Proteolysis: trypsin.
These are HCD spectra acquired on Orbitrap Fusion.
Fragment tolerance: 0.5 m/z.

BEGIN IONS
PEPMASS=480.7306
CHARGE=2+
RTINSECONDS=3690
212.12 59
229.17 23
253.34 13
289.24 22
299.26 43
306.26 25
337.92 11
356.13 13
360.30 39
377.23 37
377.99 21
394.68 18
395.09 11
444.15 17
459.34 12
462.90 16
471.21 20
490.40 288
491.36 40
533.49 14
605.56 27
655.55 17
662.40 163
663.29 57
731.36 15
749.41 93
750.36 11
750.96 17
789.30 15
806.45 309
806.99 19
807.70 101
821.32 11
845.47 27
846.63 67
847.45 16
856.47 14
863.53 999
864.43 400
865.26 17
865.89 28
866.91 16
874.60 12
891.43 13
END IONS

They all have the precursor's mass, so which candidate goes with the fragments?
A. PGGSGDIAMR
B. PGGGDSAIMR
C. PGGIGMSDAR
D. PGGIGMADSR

The peptide is PGGSGDIAMR (A). Matched b and y ions by option: 13 for A, 9 for B, 4 for C and 5 for D.

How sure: 0.99
Peak identities: 212.12 [b3+]; 289.24 [y2-NH3+]; 299.26 [b4+]; 306.26 [y2+]; 360.30 [y3-NH3+]; 377.23 [y3+]; 471.21 [b6+]; 490.40 [y4+]; 491.36 [y4+ 13C]; 662.40 [y6+]; 663.29 [y6+ 13C]; 749.41 [y7+]; 750.36 [y7+ 13C]; 806.45 [y8+]; 845.47 [y9-H2O+]; 863.53 [y9+]; 864.43 [y9+ 13C]